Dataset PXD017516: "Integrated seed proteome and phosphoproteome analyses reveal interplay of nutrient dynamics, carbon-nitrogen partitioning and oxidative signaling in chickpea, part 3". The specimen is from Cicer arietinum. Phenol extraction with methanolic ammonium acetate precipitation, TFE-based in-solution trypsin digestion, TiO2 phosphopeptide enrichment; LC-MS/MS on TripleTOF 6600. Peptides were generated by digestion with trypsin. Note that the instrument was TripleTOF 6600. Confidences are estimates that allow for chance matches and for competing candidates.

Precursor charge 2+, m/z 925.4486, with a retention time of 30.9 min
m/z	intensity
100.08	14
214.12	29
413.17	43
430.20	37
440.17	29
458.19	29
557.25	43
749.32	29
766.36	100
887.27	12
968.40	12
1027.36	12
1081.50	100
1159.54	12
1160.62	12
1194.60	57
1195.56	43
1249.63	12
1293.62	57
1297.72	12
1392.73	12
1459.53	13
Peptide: VNDEVVLLSDGNGDFTR (fairly confident, 90%)
Modifications: none
Formula: C78H124N22O30
Monoisotopic mass: 1848.8854 Da
Share of listed intensity explained: 69%
Bonds covered: 7 of 16
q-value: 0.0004
Order not shown by the fragments: V1-N2, D3-E4, S9-D10, G11-R17
Fragment assignments: b(2) (214.12), b(4)-H2O (440.17), b(4) (458.19), b(5) (557.25), y(7)-NH3 (749.32), y(7) (766.36), y(9) (968.40), y(10) (1081.50), y(11) (1194.60), y(12) (1293.62), y(13) (1392.73)